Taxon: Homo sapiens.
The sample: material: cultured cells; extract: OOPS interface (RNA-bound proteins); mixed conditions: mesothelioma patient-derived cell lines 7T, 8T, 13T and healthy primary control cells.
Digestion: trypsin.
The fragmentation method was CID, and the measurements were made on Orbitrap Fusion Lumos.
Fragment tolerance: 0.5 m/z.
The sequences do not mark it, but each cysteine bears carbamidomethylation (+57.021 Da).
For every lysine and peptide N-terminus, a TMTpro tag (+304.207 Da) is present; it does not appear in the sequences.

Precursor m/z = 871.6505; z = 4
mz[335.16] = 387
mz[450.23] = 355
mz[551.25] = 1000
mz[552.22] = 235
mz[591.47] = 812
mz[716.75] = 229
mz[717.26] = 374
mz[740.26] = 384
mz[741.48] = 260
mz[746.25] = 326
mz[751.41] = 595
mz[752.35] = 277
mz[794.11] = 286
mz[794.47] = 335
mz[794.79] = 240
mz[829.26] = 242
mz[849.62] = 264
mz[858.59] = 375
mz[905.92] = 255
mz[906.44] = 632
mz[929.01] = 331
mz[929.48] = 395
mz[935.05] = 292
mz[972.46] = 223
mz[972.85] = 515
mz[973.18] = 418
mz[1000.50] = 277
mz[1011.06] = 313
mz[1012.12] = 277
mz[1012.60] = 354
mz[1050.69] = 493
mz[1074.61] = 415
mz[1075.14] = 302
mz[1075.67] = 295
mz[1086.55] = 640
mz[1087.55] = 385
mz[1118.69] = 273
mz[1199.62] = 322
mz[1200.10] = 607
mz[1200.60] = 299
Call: NVACKN(deam)GQTNCYQSYSTM(ox)SITDCR (70%); alternatively N(deam)VACKNGQTNCYQSYSTM(ox)SITDCR (10%)
The site of the modification is ambiguous.
Measured neutral mass: 3482.573 Da
Fragment matches under the best match:
  335.16 y2 +CR
  450.23 y3 +D
  551.25 y4 +T
  751.41 y6 +SI
  1086.55 y9 +STM(ox)
  591.47 b5++
  929.01 b11++
  1074.61 b13++ +YQ
  1199.62 b15++ +SY
  552.22 y4 M+1
  752.35 y6 M+1
  1087.55 y9 M+1